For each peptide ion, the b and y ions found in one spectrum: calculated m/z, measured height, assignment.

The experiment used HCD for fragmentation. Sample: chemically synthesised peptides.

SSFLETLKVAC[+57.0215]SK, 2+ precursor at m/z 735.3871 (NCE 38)
465.213 (100%) y4
564.281 (85%) y5
692.376 (68%) y6
394.175 (61%) y3
322.140 (57%) b3
906.493 (52%) b8
906.508 (52%) y8
1035.550 (52%) y9
234.145 (45%) y2
805.460 (34%) y7
147.113 (21%) y1
1148.634 (20%) y10
175.071 (19%) b2
518.279 (15%) y9++
435.224 (12%) b4
574.821 (12%) y10++
453.750 (6%) b8++
453.758 (6%) y8++
648.355 (5%) y11++
1005.562 (5%) b9
665.314 (4%) b6
778.398 (3%) b7
346.692 (3%) y6++
1295.703 (2%) y11
1076.599 (2%) b10
691.871 (1%) y12++

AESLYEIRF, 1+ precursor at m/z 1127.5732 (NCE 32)
435.271 (100%) y3
927.493 (98%) y7
288.119 (42%) b3
962.494 (34%) b8
693.309 (28%) b6
401.203 (19%) b4
322.187 (19%) y2
201.087 (16%) b2
564.266 (15%) b5
840.461 (12%) y6
806.393 (9%) b7

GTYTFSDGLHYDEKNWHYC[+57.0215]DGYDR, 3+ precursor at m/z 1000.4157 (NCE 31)
510.231 (100%) y4
948.352 (86%) y7
175.119 (64%) y1
1029.413 (63%) y15++
1215.496 (62%) y19++
1114.466 (48%) y17++
1085.411 (47%) y8
1289.030 (47%) y20++
785.288 (46%) y6
960.884 (41%) y14++
423.187 (34%) b4
1339.554 (30%) y21++
1271.490 (21%) y9
543.209 (21%) y8++
821.839 (20%) y12++
1171.980 (18%) y18++
1079.479 (16%) b10
322.140 (15%) b3
1026.448 (15%) b17++
636.249 (14%) y9++
693.270 (14%) y10++
1385.533 (13%) y10
879.352 (12%) y13++
159.076 (11%) b2
757.318 (9%) y11++

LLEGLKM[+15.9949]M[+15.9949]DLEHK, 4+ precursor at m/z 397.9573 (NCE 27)
617.302 (100%) y10++
681.823 (41%) y11++
284.172 (26%) y2
532.249 (25%) y8++
641.325 (23%) y5
227.175 (21%) b2
492.579 (21%) y12+++
413.214 (20%) y3
263.653 (20%) y4++
526.298 (20%) y4
147.113 (13%) y1
411.870 (8%) y10+++
588.791 (8%) y9++
468.202 (8%) y7++
935.396 (7%) y7
788.361 (5%) y6
454.885 (3%) y11+++
394.684 (2%) y6++
1063.491 (1%) y8
1063.516 (1%) b9
355.169 (1%) y8+++
142.589 (1%) y2++
207.111 (1%) y3++

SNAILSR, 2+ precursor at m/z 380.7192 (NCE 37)
375.235 (100%) y3
175.119 (81%) y1
202.082 (74%) b2
559.356 (66%) y5
488.319 (47%) y4
262.151 (29%) y2
273.119 (21%) b3
673.399 (5%) y6

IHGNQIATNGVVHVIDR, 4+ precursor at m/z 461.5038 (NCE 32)
550.273 (100%) b5
639.357 (41%) y5
738.426 (39%) y6
590.825 (35%) y11++
555.307 (31%) y10++
502.298 (25%) y4
175.119 (22%) y1
504.783 (21%) y9++
251.150 (20%) b2
320.182 (19%) y5++
447.761 (17%) y8++
403.230 (17%) y3
422.215 (14%) b4
275.640 (12%) b5++
663.357 (12%) b6
369.716 (11%) y6++
894.516 (10%) y8
290.146 (6%) y2
308.172 (4%) b3
1008.559 (4%) y9
837.494 (4%) y7
419.251 (3%) y7++
734.394 (3%) b7
211.611 (2%) b4++
332.182 (2%) b6++
394.219 (2%) y11+++
577.308 (1%) y16+++
418.225 (1%) b8++

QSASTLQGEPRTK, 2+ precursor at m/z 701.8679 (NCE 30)
501.314 (100%) y4
687.378 (95%) y6
815.437 (89%) y7
928.521 (39%) y8
1116.601 (33%) y10
1029.569 (32%) y9
1187.638 (31%) y11
216.098 (21%) b2
594.323 (19%) y11++
287.135 (16%) b3
637.839 (15%) y12++
628.815 (13%) b12++
1274.670 (11%) y12
630.357 (10%) y5
515.288 (10%) y9++
558.804 (10%) y10++
464.764 (4%) y8++
588.299 (3%) b6
147.113 (3%) y1
902.421 (3%) b9
374.167 (3%) b4
475.215 (2%) b5

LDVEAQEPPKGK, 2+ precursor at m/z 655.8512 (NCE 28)
526.335 (100%) y5
541.796 (51%) y10++
854.473 (44%) y8
229.118 (34%) b2
983.516 (33%) y9
655.377 (33%) y6
204.134 (20%) y2
785.368 (19%) b7
599.309 (19%) y11++
783.436 (18%) y7
328.187 (18%) b3
328.192 (18%) y6++
457.229 (15%) b4
528.266 (11%) b5
1082.584 (10%) y10
492.261 (8%) y9++
429.282 (7%) y4
427.740 (5%) y8++
1197.611 (4%) y11
332.229 (3%) y3
147.113 (3%) y1
1107.568 (2%) b10
1164.589 (2%) b11
882.420 (2%) b8
979.473 (1%) b9
392.222 (1%) y7++

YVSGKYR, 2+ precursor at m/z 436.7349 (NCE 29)
610.331 (100%) y5
175.119 (34%) y1
305.669 (14%) y5++
709.399 (13%) y6
523.299 (12%) y4
355.203 (12%) y6++
263.139 (9%) b2
350.171 (2%) b3
466.277 (2%) y3

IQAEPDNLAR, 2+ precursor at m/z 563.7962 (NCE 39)
685.363 (100%) y6
885.442 (77%) y8
473.283 (65%) y4
242.150 (46%) b2
175.119 (25%) y1
814.405 (18%) y7
313.187 (14%) b3
343.185 (10%) y6++
588.310 (9%) y5
246.156 (7%) y2
1013.501 (5%) y9
359.240 (5%) y3
442.230 (1%) b4

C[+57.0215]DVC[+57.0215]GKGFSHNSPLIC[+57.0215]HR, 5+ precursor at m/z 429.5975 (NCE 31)
472.209 (100%) y3
585.293 (63%) y4
175.119 (37%) y1
312.178 (29%) y2
450.517 (29%) b12+++
795.429 (17%) y6
698.377 (17%) y5
398.218 (14%) y6++
276.065 (13%) b2
421.506 (9%) b11+++
482.868 (8%) b13+++
375.133 (5%) b3
236.608 (5%) y3++
675.272 (5%) b12++
882.461 (4%) y7
631.756 (3%) b11++
293.150 (3%) y4++
156.593 (2%) y2++

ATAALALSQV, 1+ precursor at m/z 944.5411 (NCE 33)
315.166 (100%) b4
428.250 (98%) b5
499.287 (85%) b6
244.129 (42%) b3
333.177 (17%) y3
246.145 (15%) y2
612.372 (13%) b7
173.092 (12%) b2
446.261 (4%) y4
699.404 (3%) b8
517.298 (3%) y5
630.382 (1%) y6
827.462 (1%) b9